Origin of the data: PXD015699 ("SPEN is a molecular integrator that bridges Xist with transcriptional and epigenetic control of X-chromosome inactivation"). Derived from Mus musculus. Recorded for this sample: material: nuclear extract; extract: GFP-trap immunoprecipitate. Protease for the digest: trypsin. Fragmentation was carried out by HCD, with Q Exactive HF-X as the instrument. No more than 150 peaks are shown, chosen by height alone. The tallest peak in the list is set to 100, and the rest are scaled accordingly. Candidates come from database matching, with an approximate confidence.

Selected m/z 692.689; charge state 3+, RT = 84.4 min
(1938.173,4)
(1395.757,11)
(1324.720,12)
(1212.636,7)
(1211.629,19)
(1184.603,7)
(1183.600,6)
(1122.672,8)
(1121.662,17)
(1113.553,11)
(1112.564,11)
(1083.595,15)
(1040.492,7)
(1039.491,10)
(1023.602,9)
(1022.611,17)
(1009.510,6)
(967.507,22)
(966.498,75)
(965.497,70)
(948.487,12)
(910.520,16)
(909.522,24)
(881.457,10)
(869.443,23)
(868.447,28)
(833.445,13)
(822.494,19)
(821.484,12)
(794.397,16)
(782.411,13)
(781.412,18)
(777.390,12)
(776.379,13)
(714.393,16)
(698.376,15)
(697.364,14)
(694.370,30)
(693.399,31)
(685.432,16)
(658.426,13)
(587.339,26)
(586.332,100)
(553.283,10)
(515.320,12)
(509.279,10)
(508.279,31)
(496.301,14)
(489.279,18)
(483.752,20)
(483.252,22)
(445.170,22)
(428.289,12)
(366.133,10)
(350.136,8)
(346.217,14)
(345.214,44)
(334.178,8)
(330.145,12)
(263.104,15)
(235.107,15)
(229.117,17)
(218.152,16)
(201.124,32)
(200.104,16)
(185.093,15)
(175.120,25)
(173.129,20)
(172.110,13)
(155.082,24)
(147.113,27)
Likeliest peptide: YSDLTTLVAFPSSSVYPTK
Confidence: very strong
PTMs: none; Monoisotopic mass: 2075.0463 Da; Bonds covered: 12 of 18; Source protein: DNA replication licensing factor MCM3 (Mcm3, P25206); Residues whose order the peaks leave open: Y1-D3, L4-T6, S14-V15, P17-T18
Identified fragments: 147.113 is y1, 345.214 is y3, 346.217 is y3 isotope, 366.133 is b3, 483.252 is y9++, 483.752 is y9++ isotope, 508.279 is y4, 509.279 is y4 isotope, 694.370 is y6, 698.376 is y13++, 776.379 is b7-H2O, 777.390 is b7-H2O isotope, 781.412 is y7, 782.411 is y7 isotope, 794.397 is b7, 868.447 is y8, 869.443 is y8 isotope, 948.487 is y18-NH3++, 965.497 is y9, 966.498 is y9 isotope, 967.507 is y9 2nd isotope, 1112.564 is y10, 1183.600 is y11, 1184.603 is y11 isotope, 1395.757 is y13